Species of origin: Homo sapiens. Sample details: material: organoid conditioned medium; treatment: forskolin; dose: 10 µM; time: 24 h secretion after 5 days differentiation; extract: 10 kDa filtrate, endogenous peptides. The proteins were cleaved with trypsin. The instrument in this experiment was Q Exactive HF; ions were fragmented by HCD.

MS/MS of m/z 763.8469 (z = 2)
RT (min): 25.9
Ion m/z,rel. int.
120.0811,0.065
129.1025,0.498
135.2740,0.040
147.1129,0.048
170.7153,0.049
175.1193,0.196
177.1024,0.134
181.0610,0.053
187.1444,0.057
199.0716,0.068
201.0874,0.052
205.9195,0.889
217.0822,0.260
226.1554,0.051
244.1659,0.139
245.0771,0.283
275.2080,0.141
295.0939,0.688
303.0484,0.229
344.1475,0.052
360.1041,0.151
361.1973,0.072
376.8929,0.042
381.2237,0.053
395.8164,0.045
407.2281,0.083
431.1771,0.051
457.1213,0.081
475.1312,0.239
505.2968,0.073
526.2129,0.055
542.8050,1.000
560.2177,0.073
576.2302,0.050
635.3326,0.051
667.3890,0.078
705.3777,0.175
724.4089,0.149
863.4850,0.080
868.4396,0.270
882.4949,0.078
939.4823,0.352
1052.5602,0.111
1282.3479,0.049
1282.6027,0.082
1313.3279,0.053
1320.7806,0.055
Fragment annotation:
147.1129,y1
275.2080,y2
505.2968,y4
705.3777,y6
868.4396,y7
939.4823,y8
1052.5602,y9
245.0771,b2
360.1041,b3
475.1312,b4
129.1025,y1-H2O
457.1213,b4-H2O
217.0822,a2
344.1475,internal DDL
431.1771,internal AETE
Best candidate: DEDDLAYAETEKK
Assignment confidence: 99%
Elemental formula: C64H99N15O28
Calculated mass: 1525.6784 Da
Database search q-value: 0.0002
Cleavage: one end was not made by the enzyme